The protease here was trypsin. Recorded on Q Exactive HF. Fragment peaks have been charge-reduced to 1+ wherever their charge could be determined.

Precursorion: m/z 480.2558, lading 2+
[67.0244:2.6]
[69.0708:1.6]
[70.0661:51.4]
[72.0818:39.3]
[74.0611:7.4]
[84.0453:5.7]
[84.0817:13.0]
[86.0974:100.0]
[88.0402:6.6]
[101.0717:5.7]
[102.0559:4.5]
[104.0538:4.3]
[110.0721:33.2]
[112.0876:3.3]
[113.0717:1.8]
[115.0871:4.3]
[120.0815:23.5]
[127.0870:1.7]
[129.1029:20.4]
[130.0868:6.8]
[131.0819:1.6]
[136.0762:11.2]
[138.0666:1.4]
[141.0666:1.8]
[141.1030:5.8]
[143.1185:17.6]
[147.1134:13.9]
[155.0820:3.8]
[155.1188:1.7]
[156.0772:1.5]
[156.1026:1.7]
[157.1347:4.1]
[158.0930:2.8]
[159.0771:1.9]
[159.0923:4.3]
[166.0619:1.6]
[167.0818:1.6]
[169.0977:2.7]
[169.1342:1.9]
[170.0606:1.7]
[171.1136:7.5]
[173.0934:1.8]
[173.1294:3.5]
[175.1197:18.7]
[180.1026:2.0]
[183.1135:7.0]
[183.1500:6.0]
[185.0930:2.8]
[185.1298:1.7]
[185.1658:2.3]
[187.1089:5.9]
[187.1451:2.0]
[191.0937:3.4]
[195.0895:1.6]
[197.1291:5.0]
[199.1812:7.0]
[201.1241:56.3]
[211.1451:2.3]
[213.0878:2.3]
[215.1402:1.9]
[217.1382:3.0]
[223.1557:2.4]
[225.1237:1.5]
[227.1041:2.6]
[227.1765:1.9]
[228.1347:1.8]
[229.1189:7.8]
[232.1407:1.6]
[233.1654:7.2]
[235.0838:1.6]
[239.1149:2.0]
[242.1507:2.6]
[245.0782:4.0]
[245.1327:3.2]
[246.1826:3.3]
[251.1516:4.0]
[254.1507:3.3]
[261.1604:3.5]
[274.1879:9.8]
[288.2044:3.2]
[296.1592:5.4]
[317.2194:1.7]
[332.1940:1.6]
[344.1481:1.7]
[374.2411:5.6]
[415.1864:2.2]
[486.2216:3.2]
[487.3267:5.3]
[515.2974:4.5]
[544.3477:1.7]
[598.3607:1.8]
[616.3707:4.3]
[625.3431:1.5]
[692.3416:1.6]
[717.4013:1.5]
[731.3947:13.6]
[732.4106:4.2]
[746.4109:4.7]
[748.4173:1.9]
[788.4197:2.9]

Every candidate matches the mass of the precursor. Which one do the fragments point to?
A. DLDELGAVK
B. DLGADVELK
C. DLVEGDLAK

A; DLDELGAVK.

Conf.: confident
Fragment assignments: imm. L/I 86.0974, a2 201.1241, imm. V 72.0818, y1-H2O 129.1029, y1 147.1134, y7 731.3947, imm. K-NH3 84.0817, b2 229.1189, y1-NH3 130.0868, a1 88.0402, imm. E-H2O 84.0453, y4 374.2411, y5 487.3267, imm. E 102.0559, y6 616.3707, y2 246.1826, int. LGA 242.1507, int. DELG 415.1864, int. GAV 228.1347, y6-H2O 598.3607, y3 317.2194, b3 344.1481